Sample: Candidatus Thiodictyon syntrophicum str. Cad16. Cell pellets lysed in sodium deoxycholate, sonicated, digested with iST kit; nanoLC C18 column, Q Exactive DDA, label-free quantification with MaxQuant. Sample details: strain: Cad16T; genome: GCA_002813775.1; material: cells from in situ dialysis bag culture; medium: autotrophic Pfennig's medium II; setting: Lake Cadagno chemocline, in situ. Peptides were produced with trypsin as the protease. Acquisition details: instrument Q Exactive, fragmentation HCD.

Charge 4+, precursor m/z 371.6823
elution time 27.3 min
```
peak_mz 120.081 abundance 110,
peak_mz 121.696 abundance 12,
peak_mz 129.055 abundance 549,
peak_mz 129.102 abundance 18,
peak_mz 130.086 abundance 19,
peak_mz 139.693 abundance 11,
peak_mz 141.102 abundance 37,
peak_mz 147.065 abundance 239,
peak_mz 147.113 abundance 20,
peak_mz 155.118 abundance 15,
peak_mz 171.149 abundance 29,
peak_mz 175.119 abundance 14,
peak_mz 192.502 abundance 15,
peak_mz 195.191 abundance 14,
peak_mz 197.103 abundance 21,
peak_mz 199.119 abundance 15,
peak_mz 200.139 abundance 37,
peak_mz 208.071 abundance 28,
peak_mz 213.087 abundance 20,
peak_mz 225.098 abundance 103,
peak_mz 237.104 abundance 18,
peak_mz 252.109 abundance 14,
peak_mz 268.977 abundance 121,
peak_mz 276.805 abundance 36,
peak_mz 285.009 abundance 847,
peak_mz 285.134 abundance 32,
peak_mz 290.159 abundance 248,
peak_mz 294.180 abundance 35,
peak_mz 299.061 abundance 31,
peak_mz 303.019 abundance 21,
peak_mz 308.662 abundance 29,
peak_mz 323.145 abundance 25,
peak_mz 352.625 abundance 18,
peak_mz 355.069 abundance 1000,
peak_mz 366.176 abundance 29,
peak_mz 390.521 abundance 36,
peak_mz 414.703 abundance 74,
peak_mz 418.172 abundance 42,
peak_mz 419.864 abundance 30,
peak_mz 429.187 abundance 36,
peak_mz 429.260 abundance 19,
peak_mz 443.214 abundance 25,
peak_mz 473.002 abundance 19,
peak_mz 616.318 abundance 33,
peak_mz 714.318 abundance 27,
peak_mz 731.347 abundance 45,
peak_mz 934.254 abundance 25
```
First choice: NLSHFGPDANHFK (highly likely, 90%)
Modifications: none
Molecular formula: C67H94N20O19
Explained intensity: 13%
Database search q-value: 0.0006
Observed mass: 1482.700 Da
What each peak is:
  120.08 Imm-F
  129.10 y1-18
  130.09 y1-17
  147.11 y1
  200.14 a2
  276.81 y7^3
  294.18 y2
  308.66 y5^2
  366.18 y6^2
  390.52 y10^3
  414.70 y7^2
  443.21 y8^2
  616.32 y5
  714.32 y6-17
  731.35 y6